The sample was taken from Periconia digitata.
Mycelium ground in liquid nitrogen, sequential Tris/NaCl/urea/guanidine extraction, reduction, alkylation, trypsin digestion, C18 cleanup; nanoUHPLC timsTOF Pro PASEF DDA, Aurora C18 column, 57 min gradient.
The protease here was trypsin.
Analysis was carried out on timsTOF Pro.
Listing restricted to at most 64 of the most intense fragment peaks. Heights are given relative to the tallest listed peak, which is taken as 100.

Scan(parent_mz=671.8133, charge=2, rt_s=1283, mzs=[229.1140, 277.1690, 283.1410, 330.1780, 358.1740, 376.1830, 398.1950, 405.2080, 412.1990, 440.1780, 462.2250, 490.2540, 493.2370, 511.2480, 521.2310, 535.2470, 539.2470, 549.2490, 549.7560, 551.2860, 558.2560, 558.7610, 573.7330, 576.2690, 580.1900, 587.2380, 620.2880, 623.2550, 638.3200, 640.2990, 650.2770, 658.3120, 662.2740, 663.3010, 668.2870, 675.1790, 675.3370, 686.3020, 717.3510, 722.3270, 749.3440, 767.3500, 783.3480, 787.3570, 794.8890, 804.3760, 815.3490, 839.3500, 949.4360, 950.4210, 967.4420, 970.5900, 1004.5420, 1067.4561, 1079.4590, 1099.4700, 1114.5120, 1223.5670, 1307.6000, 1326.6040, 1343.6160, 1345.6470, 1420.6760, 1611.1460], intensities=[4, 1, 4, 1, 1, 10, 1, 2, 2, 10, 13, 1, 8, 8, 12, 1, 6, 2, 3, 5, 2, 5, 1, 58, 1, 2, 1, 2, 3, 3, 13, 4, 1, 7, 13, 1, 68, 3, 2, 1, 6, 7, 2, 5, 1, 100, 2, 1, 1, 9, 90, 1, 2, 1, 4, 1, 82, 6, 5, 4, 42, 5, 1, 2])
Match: EVFYEVNGETR (99%)
Molecular formula: C59H87N15O21 | Precursor mass error: -6.0 ppm | Protein match: Pyruvate carboxylase (PDIGIT_LOCUS14674, A0A9W4UVI6) | Position in protein: 1094-1104 | Taxon: Periconia digitata | Residues whose order the peaks leave open: E1-V2, T10-R11
Annotated peaks: 229.1140 is b2 | 358.1740 is b3-H2O | 376.1830 is b3 | 405.2080 is y3 | 440.1780 is int. FYE | 462.2250 is y4 | 511.2480 is a4 | 521.2310 is b4-H2O | 539.2470 is b4 | 549.2490 is y9-NH3++ | 558.2560 is y5-H2O | 576.2690 is y5 | 650.2770 is b5-H2O | 658.3120 is y6-NH3 | 663.3010 is parent-NH3++ | 668.2870 is b5 | 675.3370 is y6 | 749.3440 is b6-H2O | 767.3500 is b6 | 787.3570 is y7-NH3 | 804.3760 is y7 | 949.4360 is y8-H2O | 950.4210 is y8-NH3 | 967.4420 is y8 | 1067.4561 is b9 | 1114.5120 is y9